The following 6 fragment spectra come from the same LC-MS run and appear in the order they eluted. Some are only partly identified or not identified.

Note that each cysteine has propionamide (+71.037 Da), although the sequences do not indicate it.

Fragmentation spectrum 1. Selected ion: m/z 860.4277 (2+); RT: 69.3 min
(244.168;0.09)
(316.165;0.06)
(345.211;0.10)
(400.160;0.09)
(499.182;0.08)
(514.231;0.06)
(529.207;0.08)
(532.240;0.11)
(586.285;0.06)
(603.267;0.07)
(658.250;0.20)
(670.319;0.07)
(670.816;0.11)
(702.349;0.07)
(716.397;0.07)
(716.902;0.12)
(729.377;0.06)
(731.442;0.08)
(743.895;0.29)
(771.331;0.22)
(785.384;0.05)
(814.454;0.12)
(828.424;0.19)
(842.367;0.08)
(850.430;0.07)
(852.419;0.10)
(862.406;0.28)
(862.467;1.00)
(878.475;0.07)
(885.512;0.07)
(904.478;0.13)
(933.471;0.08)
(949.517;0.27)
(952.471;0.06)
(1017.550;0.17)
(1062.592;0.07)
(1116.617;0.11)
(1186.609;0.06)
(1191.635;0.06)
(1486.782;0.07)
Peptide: (+27.99)-FSHEEIAM(+15.99)ATVTALR
P(correct): 45%
Other candidates: FS(+27.99)HEEIAM(+15.99)ATVTALR (confidence 40%)
Same sequence; the site is what is uncertain.
Species: Homo sapiens
Observed mass: 1718.841 Da
Fragment matches (first sequence):
949.517: y(9)
771.331: b(6)
658.250: b(5)
828.424: precursor-CH4SO²⁺
400.160: b(3)
842.367: b(7)
529.207: b(4)
731.442: y(7)
1062.592: y(10)
878.475: y(8)
885.512: y(9)-CH4SO
729.377: y(13)²⁺
1191.635: y(11)

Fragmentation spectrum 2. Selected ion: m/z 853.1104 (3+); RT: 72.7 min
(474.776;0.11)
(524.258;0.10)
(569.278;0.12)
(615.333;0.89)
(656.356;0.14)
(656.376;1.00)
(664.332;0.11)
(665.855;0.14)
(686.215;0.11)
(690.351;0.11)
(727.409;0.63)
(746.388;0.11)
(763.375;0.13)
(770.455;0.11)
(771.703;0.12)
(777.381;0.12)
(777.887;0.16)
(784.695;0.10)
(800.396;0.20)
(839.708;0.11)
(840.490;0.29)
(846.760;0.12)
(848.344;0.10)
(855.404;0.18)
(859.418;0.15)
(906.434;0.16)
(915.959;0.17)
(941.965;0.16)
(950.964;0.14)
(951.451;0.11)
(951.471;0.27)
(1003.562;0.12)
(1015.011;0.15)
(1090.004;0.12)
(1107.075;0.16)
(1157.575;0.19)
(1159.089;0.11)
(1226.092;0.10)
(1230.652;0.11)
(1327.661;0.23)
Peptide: LEN(+0.98)GLIKEPCGTPEYLAPEVVGR as its M+1 isotope
P(correct): 90%
Monoisotopic mass: 2555.2941 Da
Species: Homo sapiens
Observed mass: 2556.309 Da (M+1 peak)
Fragment matches:
656.376: y(6)
615.333: y(11)²⁺
727.409: y(7)
840.490: y(8)
951.471: b(17)²⁺ M+1
1327.661: b(12)
1157.575: y(21)²⁺
777.887: b(14)²⁺ M+1
906.434: b(16)-H2O²⁺
941.965: b(17)-H2O²⁺
1015.011: y(18)²⁺
665.855: y(12)²⁺
950.964: b(17)²⁺
846.760: precursor-H2O³⁺
1003.562: y(9)
777.381: b(14)²⁺
664.332: b(12)²⁺

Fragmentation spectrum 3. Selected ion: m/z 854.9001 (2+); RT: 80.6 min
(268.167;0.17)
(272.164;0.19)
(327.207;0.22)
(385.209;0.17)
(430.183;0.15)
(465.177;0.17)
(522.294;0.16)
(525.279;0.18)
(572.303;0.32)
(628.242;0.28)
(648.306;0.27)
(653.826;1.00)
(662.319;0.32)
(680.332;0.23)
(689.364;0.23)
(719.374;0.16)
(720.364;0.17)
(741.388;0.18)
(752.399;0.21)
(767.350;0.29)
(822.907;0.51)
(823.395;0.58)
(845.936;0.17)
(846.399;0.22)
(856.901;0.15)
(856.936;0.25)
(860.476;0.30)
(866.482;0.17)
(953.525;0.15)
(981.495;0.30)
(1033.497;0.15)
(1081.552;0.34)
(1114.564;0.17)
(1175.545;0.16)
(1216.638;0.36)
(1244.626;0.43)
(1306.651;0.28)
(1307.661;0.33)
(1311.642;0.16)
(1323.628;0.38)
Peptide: P(+15.99)GYMYTDLATIYER
P(correct): 30%
Other candidates: PGYM(+15.99)YTDLATIYER (confidence 25%)
Same sequence; the site is what is uncertain.
Observed mass: 1707.786 Da
Fragment matches (first sequence):
1244.626: y(10)
1081.552: y(9)
628.242: b(5)
846.399: precursor-NH3²⁺
752.399: y(6)
465.177: b(4)

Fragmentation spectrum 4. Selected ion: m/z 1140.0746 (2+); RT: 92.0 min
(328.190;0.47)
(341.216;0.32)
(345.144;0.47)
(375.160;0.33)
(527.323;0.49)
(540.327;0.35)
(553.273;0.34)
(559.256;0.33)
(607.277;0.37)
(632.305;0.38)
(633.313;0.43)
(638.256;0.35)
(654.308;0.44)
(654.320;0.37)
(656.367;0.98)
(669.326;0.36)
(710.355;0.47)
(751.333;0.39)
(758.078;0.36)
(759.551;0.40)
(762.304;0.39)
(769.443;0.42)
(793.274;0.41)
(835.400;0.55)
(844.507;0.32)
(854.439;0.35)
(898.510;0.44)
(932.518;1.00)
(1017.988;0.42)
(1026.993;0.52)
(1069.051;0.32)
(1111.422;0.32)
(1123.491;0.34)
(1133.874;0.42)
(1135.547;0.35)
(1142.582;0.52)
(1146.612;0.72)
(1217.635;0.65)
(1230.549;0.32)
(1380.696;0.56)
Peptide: IINDDQSLYADVYLED(-18.01)GLIK
P(correct): 35%
Observed mass: 2278.135 Da
Fragment matches:
932.518: y(8)
656.367: y(6)
1146.612: y(10)
1217.635: y(11)
1380.696: y(12)
1026.993: y(18)²⁺
527.323: y(5)
769.443: y(7)
1017.988: y(18)-H2O²⁺
553.273: b(5)-H2O
1230.549: b(11)-H2O
341.216: b(3)

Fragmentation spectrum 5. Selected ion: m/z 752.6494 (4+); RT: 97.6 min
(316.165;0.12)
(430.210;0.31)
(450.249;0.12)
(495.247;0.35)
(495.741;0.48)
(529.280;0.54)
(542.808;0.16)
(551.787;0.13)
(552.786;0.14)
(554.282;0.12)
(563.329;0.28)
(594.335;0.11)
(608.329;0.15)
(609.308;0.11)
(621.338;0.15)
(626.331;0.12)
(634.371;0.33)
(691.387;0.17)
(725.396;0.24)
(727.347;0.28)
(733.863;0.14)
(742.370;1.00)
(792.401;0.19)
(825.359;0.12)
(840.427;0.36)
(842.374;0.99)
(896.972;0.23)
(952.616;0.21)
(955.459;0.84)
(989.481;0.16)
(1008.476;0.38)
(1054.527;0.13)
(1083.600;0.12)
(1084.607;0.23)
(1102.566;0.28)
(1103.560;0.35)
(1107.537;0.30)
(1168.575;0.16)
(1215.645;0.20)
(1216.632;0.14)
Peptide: HIAQLAGN(-17.03)SDLILPVPAFNVINGGSHAGNK
P(correct): 20%
Other candidates: HIAQLAGNSDLILPVPAFN(-17.03)VINGGSHAGNK (confidence 10%); HIAQLAGNSDLILPVPAFNVIN(-17.03)GGSHAGNK (confidence 10%)
Same sequence; the site is what is uncertain.
Observed mass: 3006.568 Da
Fragment matches (first sequence):
495.741: b(10)²⁺
1103.560: b(11)
634.371: b(6)
563.329: b(5)
727.347: y(8)
691.387: b(7)
1216.632: b(12)
450.249: b(4)

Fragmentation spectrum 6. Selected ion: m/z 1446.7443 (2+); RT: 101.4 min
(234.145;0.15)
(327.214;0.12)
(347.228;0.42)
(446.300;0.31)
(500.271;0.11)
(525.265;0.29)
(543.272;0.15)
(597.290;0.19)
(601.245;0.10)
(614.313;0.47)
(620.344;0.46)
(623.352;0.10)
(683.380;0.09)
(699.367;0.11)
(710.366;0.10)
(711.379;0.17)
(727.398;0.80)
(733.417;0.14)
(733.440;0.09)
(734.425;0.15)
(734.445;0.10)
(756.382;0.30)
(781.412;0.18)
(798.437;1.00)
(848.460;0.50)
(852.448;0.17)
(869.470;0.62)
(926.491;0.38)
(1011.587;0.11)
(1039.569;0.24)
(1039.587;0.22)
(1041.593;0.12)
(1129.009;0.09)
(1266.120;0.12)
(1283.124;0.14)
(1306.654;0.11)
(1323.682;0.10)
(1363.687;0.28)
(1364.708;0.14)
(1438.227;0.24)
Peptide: NLVSEAIAAGIFNDLGSGSNIDLCVISK as its M+1 isotope
P(correct): 45%
Other candidates: NLVSEAIAAGIFN(+0.98)DLGSGSNIDLCVISK (confidence 40%)
Species: Homo sapiens
Observed mass: 2891.474 Da (M+1 peak)
Fragment matches (first sequence):
798.437: b(8)
727.398: b(7)
869.470: b(9)
848.460: y(7)
614.313: b(6)
620.344: y(5)
347.228: y(3)
926.491: b(10)
446.300: y(4)
525.265: b(5)-H2O
1363.687: y(13)
1039.587: b(11)
597.290: b(6)-NH3
781.412: b(8)-NH3
852.448: b(9)-NH3
543.272: b(5)
734.425: y(6) M+1
234.145: y(2)
733.417: y(6)
1283.124: y(25)²⁺
1011.587: a(11)
1306.654: y(12)
710.366: b(7)-NH3
1323.682: y(26)-H2O²⁺

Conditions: The sample comes from Homo sapiens. enzyme=trypsin. The mass spectrometer was timsTOF Pro.